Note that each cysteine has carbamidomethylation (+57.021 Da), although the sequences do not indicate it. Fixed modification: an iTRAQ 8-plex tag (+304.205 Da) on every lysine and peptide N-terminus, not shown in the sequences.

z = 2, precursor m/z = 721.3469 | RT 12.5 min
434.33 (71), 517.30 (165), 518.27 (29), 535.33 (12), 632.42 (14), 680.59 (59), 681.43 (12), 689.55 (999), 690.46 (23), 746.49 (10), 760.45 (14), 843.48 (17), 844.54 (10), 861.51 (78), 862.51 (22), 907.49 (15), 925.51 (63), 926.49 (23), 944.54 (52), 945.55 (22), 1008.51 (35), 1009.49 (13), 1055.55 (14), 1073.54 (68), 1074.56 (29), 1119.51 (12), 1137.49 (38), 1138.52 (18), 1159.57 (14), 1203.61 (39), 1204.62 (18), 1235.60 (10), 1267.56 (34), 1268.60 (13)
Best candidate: ETM(ox)QDLNDR, probability 0.99
Formula: C50[13C]7H96N17[15N]O23S; Mass error: -2.0 ppm; Source protein: Keratin, type I cytoskeletal 18 (Krt18, Q5BJY9); Residues: 74-82; Order taken from the database: M3-D5, L6-D8
Explained peaks: b1 (434.33), y4 (517.30), y4 iso1 (518.27), b2 (535.33), b5 (925.51), b5 iso1 (926.49), y8 (1008.51), y8 iso1 (1009.49), b8 (1267.56), b8 iso1 (1268.60)

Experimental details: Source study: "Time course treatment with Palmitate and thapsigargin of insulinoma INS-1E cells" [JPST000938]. This one is from Rattus rattus. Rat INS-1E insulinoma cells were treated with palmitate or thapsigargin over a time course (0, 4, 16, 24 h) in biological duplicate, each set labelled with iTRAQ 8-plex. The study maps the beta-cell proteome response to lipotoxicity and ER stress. Experimental condition: material: INS-1E insulinoma cells; strain: INS-1E. Digestion: trypsin. Instrument: LTQ Orbitrap Velos (fragmentation by CID). The fragment scans are low resolution (about ±0.5 m/z).